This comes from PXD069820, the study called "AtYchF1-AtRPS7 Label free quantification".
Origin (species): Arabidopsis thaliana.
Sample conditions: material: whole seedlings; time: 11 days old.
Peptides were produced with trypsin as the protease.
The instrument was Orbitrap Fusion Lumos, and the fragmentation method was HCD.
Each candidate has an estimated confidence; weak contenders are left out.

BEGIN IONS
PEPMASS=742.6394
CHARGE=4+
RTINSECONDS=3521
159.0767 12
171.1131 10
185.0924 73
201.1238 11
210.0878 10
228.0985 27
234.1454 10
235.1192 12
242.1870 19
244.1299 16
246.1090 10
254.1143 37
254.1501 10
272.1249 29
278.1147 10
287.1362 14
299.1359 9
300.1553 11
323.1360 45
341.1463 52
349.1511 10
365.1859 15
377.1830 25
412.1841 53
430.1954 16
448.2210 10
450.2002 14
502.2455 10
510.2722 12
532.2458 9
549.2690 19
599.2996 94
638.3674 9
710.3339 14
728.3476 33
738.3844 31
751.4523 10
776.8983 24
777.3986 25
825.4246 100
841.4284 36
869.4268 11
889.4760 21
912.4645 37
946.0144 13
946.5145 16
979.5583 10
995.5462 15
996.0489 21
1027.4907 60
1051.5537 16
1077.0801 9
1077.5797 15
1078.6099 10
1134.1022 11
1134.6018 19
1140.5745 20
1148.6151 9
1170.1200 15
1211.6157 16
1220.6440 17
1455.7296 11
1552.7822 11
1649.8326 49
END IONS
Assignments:
y2	234.1454
y3	365.1859
y4	502.2455
y5	599.2996
y5(2+)	300.1553
y6	728.3476
y7	841.4284
y8	912.4645
y9	1027.4907
y10	1140.5745
y11	1211.6157
y13	1455.7296
y14	1552.7822
y14(2+)	776.8983
y15	1649.8326
y15(2+)	825.4246
y16(2+)	889.4760
y17(2+)	946.0144
y18(2+)	995.5462
y19(2+)	1077.0801
y20(2+)	1134.1022
b2	185.0924
b3	272.1249
b5	430.1954
y6-H2O	710.3339
y8-NH3(2+)	448.2210
b3-H2O	254.1143
b4-H2O	341.1463
b5-H2O	412.1841
a3	244.1299
parent-NH3(4+)	738.3844
internal AS	159.0767
internal AV	171.1131
internal VT	201.1238
internal ASS-H2O	228.0985
internal PH	235.1192
internal LK	242.1870
internal ASS	246.1090
internal NY	278.1147
internal TAN	287.1362
internal ANY	349.1511
internal NYV	377.1830
internal TANY	450.2002
internal PPPFA	510.2722
y14(2+) isotope	777.3986
y17(2+) isotope	946.5145
y18(2+) isotope	996.0489
y19(2+) isotope	1077.5797
y20(2+) isotope	1134.6018
What it could be:
- [Acetyl]-AASSAVTANYVLKPPPFALDALEPHMSK (99%)
Theoretical neutral mass: 2966.5212 Da
Precursor mass error: +2.5 ppm
Matched intensity: 85%
Bonds covered: 21 of 27
Measured neutral mass: 2966.528 Da
Order not fixed by the main ion series: A1-A2, S4-A5, V6-A8, P16-F17, S27-K28